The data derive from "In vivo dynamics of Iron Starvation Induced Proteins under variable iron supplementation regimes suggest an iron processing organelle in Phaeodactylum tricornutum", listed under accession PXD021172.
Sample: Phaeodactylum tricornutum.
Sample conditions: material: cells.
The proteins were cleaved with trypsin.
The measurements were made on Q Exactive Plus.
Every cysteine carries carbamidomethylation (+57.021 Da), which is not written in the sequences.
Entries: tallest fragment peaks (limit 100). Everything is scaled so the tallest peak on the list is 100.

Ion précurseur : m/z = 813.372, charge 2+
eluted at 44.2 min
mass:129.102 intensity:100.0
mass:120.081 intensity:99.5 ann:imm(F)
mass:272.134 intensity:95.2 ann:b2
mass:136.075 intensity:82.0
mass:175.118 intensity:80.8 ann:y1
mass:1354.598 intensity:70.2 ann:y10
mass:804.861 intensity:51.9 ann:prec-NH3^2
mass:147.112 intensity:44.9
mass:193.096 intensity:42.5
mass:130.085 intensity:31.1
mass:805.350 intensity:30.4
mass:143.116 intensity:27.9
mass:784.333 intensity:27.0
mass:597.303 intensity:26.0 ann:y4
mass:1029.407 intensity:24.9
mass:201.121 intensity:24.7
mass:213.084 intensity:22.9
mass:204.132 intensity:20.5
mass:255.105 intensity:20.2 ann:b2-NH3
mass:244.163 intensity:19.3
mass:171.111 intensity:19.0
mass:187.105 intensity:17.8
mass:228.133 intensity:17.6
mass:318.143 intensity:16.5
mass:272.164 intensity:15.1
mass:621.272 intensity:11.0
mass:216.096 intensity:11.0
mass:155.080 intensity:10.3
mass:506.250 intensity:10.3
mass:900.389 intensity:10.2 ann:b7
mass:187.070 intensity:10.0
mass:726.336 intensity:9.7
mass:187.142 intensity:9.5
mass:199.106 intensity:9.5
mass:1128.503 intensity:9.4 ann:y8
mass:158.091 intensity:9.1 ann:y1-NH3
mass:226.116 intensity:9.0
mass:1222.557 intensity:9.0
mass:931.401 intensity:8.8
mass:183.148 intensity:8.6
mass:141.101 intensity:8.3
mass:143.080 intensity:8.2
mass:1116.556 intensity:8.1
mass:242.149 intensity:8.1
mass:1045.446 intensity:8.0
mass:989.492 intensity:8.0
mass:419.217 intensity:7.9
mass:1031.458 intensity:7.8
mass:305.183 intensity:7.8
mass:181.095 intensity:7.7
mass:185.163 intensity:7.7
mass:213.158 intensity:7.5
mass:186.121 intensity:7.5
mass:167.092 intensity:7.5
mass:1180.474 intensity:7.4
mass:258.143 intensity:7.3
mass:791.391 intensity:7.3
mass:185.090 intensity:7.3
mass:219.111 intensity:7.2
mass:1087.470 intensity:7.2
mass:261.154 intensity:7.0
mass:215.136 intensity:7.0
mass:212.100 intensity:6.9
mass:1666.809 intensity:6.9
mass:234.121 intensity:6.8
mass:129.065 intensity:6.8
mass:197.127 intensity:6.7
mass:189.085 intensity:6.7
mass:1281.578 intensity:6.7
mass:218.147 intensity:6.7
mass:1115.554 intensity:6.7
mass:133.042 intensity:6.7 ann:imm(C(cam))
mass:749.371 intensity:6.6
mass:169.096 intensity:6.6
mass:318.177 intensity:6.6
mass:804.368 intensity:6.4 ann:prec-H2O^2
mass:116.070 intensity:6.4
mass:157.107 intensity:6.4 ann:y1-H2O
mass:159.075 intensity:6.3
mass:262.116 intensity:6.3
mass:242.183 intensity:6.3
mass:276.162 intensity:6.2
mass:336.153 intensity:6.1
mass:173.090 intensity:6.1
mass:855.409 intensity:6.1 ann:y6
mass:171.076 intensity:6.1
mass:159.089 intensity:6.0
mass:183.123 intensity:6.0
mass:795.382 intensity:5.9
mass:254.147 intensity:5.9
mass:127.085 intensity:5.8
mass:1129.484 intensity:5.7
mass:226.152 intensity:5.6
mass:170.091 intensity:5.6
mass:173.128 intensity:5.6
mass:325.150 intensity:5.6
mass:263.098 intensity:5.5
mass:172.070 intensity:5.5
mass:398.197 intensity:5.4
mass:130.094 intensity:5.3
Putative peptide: RDPELCEEFQFR
Estimated confidence: high
Elemental formula: C70H104N20O23S
Calculated mass: 1624.7304 Da
Cleavages seen: 6 of 11
Stretches of unproven order: R1-D2, P3-E4, L5-C6, F9-F11